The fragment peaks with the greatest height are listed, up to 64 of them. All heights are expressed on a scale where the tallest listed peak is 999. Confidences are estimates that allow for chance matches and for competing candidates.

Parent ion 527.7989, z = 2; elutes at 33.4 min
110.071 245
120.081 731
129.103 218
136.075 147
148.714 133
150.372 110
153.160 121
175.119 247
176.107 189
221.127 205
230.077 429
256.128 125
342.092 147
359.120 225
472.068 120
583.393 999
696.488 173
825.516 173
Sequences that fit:
#1 DNELPVLVR, probability 0.99
Mods: none
Precursor error: +1.3 ppm
Precursor neutral mass: 1053.583 Da
Order not shown by the fragments: D1-N2, P5-V8
Assignments:
mz,ion
175.119,y1
230.077,b2
342.092,b3-NH3
359.120,b3
583.393,y5
825.516,y7

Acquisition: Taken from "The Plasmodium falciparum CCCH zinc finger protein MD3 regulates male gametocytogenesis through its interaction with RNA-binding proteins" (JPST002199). Digestion enzyme: trypsin. Frag. method: HCD.